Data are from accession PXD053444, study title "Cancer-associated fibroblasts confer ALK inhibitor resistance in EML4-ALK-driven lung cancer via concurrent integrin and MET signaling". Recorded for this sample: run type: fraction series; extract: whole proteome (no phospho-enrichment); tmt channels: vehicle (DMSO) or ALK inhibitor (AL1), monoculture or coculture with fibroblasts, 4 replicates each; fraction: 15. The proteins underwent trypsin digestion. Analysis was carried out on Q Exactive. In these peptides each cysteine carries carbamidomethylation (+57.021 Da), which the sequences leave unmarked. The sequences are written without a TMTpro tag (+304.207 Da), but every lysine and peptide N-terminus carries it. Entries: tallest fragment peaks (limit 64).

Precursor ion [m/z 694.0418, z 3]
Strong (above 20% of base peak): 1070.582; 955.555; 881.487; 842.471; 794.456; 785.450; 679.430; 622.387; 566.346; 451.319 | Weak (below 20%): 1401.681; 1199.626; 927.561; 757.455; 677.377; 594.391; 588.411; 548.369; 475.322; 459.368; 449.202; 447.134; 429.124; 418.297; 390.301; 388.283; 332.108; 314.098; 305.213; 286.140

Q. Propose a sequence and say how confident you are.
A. LGFYGLDESDLDK (99%)

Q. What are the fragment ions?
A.
451.319,y1+
566.346,y2+
679.430,y3+
794.456,y4+
881.487,y5+
418.297,b1+
475.322,b2+
622.387,b3+
785.450,b4+
842.471,b5+
955.555,b6+
1070.582,b7+
1199.626,b8+
1401.681,b10+
390.301,a1+
594.391,a3+
757.455,a4+
927.561,a6+
286.140,internal GLD
314.098,internal DES-H2O
332.108,internal DES
447.134,internal DESD
449.202,internal YGLD
305.213,cleaved tag

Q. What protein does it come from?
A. 2-oxoglutarate dehydrogenase complex component E1 (OGDH, Q02218), residues 172 to 184.

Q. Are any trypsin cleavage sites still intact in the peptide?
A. No site was missed.

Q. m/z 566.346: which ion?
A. Assignment for m/z 566.346: y2+, i.e. the last 2 residues (DK), charge 1+.